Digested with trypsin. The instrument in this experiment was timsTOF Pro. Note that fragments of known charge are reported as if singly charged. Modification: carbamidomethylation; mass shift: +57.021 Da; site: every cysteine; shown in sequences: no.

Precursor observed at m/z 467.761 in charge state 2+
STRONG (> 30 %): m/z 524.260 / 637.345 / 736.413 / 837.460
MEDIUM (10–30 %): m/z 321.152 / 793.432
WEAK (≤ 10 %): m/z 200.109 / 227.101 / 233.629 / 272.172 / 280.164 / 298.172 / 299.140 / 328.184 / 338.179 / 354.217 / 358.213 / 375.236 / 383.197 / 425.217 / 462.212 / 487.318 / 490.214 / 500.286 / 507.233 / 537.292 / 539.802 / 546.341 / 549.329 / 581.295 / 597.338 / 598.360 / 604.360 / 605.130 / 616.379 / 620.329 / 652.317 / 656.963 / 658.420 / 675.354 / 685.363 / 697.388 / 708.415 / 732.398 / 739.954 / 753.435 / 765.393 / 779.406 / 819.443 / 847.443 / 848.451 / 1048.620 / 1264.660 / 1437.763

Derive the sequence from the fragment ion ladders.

The precursor is at m/z 467.761, its charge is 2+, and its neutral mass is 933.507 Da.

y series from the C-terminal end, starting value H2O + H+ (19.018):
y2 338.179: +319.161 = a mass that would fit R + Y
y3 524.260: +186.081 = W
y4 637.345: +113.085 = L/I
y5 736.413: +99.068 = V
y6 837.460: +101.047 = T
Taking the last y ion from MH+ leaves 97.05 = P

b-ion series, N-terminus onward, starting at 1.007 (a proton):
b? 298.172: +297.165 = a gap, left open
b? 597.338: +299.166 = a mass that would fit L/I + W
Step from the last b ion to MH+ less water: 319.17 = a mass that would fit R + Y

Together the steps give PTVLW<319.161>, with each open stretch written as its mass. Leu and Ile weigh the same, so both are written L.

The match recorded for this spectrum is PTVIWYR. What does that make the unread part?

319.161 Da is YR, whose residues add up to 319.164.
Calculated mass 933.507 Da; observed 933.507 Da.

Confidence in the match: 0.99
Peak identities: 280.164 (b_3-H2O), 298.172 (b_3), 321.152 (y_2-NH3), 338.179 (y_2), 500.286 (int. TVIW), 507.233 (y_3-NH3), 524.260 (y_3), 597.338 (b_5), 637.345 (y_4), 736.413 (y_5), 819.443 (y_6-H2O), 837.460 (y_6)